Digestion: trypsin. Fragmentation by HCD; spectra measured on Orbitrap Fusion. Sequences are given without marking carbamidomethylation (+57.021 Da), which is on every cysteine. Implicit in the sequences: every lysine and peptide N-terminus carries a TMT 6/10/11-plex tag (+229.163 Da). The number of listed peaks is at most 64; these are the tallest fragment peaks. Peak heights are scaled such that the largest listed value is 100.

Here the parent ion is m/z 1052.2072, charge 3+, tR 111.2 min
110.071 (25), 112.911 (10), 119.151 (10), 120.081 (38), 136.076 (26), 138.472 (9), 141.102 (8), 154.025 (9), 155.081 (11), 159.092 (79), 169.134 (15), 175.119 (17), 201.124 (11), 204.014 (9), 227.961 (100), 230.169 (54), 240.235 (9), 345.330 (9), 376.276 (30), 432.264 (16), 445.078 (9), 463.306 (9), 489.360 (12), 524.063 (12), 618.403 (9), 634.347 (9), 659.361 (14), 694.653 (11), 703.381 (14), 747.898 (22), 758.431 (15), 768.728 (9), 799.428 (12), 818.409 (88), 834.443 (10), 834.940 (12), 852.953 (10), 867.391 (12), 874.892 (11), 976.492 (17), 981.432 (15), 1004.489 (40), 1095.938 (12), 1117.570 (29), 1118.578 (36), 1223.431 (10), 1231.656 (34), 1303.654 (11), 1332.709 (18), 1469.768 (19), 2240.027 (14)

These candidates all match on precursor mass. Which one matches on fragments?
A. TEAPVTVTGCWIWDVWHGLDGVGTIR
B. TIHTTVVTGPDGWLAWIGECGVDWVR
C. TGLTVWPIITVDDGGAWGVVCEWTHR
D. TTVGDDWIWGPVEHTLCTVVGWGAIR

D, peptide TTVGDDWIWGPVEHTLCTVVGWGAIR.

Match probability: 0.99
Peak annotations:
175.119: y1
659.361: y6
758.431: y7
1118.578: y10
1231.656: y11
1332.709: y12
1469.768: y13
432.264: b2
703.381: b5
818.409: b6
1004.489: b7
1117.570: b8
1303.654: b9
976.492: a7
155.081: int(GP)
201.124: int(TV)
110.071: Imm-H
159.092: Imm-W
230.169: cleaved tag